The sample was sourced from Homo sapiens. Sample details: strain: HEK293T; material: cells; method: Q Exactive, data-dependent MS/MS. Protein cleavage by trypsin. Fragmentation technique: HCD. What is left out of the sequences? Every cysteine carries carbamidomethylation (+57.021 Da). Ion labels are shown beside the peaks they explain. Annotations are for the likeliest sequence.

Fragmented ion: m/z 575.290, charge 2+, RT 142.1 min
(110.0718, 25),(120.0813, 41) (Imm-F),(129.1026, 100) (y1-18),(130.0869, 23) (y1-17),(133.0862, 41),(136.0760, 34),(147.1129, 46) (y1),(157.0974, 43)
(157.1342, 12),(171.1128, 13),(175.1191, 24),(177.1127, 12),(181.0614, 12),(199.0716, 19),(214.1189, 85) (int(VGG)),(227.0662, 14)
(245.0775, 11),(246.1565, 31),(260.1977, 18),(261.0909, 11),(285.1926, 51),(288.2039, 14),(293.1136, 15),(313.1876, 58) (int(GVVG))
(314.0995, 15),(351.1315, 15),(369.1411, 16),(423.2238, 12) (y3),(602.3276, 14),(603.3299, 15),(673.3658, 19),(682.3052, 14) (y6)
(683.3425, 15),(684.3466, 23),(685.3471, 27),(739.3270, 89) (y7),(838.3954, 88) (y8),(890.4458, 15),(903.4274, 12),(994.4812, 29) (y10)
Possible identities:
1. [+42.0106]-IGVVGGSDFEK: 0.90
Mods: acetylation on the N-terminus
Monoisotopic mass: 1148.5714 Da
Matched intensity: 50%
Cleavages seen: 6 of 10
From protein: Phosphomannomutase 2 (PMM2, O15305)
Location: 41-51
Order taken from the database: G2-V3, G6-D8, F9-E10